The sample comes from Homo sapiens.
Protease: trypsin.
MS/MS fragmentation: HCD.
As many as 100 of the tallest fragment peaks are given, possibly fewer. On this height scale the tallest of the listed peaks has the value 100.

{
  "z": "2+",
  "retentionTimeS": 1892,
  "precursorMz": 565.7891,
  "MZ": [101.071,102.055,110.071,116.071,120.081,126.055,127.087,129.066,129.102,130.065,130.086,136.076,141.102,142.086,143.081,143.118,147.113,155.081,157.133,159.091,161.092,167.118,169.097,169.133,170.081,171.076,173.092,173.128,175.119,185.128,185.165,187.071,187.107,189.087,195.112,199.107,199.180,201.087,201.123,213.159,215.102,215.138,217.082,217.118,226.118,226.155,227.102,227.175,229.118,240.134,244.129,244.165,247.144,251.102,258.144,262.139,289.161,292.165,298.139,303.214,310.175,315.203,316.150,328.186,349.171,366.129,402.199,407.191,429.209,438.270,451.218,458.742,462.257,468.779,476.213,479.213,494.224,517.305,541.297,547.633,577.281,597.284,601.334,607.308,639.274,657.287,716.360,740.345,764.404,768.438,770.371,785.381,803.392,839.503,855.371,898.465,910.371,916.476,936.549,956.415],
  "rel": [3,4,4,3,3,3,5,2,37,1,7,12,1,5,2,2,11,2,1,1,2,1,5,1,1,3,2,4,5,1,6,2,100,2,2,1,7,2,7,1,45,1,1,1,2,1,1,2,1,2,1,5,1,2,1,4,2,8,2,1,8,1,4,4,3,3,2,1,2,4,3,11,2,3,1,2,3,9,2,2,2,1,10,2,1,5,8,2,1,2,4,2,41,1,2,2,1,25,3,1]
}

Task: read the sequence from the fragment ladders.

Precursor: m/z 565.7891; charge: 2+; neutral mass: 1129.564 Da.

With water plus a proton (19.018) as the starting point, the y ladder from the C-terminus reads:
y1 147.113: +128.095 = K
y2 310.175: +163.062 = Y
y3 438.270: +128.095 = K
y4 601.334: +163.064 = Y
y5 716.360: +115.026 = D
y6 803.392: +87.032 = S
y7 916.476: +113.084 = L/I
What remains between the final y ion and the whole peptide (MH+)? 214.09 = tentatively D + V, order unknown

In the b series, reading runs from the N-terminus and begins at a proton (1.007):
b2 215.102: +214.095 = tentatively D + V, order unknown
b3 328.186: +113.084 = L/I

Partial sequence: (214.095 Da)LSDYKYK. Leu and Ile weigh the same, so both are written L.

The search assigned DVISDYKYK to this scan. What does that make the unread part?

214.095 Da is DV, whose residues add up to 214.095.
Peptide mass: 1129.566 Da (calculated).

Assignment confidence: 0.99
Interpreted peaks: 129.102 is y1-H2O | 130.086 is y1-NH3 | 136.076 is imm. Y | 147.113 is y1 | 173.128 is int. IS-CO | 185.165 is int. VI-CO | 187.107 is a2 | 201.123 is int. IS | 213.159 is int. VI | 215.102 is b2 | 292.165 is y2-H2O | 298.139 is int. ISD-H2O | 310.175 is y2 | 316.150 is int. ISD | 328.186 is b3 | 366.129 is int. SDY | 402.199 is y6(2+) | 407.191 is int. DYK | 438.270 is y3 | 458.742 is y7(2+) | 479.213 is int. ISDY | 494.224 is int. SDYK | 601.334 is y4 | 716.360 is y5 | 785.381 is y6-H2O | 803.392 is y6 | 898.465 is y7-H2O | 916.476 is y7